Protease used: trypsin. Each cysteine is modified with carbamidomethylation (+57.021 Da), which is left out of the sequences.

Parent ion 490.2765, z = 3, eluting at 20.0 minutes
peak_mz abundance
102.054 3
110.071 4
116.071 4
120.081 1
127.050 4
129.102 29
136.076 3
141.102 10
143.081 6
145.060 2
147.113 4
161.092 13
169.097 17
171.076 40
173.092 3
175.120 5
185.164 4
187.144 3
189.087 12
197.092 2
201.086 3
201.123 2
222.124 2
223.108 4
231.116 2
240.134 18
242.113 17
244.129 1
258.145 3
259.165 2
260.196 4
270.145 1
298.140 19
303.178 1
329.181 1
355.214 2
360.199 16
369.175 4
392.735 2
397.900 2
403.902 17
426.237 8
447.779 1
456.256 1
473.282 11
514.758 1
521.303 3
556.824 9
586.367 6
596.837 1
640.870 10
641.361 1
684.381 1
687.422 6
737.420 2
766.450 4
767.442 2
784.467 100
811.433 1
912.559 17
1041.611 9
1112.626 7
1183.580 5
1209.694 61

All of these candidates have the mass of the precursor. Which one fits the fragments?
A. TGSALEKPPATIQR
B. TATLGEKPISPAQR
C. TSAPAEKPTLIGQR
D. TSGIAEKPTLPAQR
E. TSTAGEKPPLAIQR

TSAPAEKPTLIGQR, choice C. Matching b and y ions: 3 for A, 5 for B, 17 for C, 5 for D and 5 for E.

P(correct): 0.99
Assigned peaks: 102.054: Imm-E, 141.102: internal AP-28, 161.092: a2, 169.097: internal AP, 171.076: b2-18, 173.092: internal AE-28, 175.120: y1, 189.087: b2, 201.086: internal AE, 240.134: internal APA, 242.113: b3-18, 258.145: internal EK, 298.140: internal PAE, 303.178: y2, 329.181: internal AEK, 360.199: y3, 369.175: internal APAE, 392.735: y7^2, 403.902: y11^3, 426.237: internal PAEK, 447.779: y8-18^2, 456.256: y4-17, 473.282: y4, 521.303: y9^2, 556.824: y10^2, 586.367: y5, 596.837: y11-17^2, 640.870: y12^2, 684.381: y13^2, 687.422: y6, 766.450: y7-18, 767.442: y7-17, 784.467: y7, 912.559: y8, 1041.611: y9, 1112.626: y10, 1209.694: y11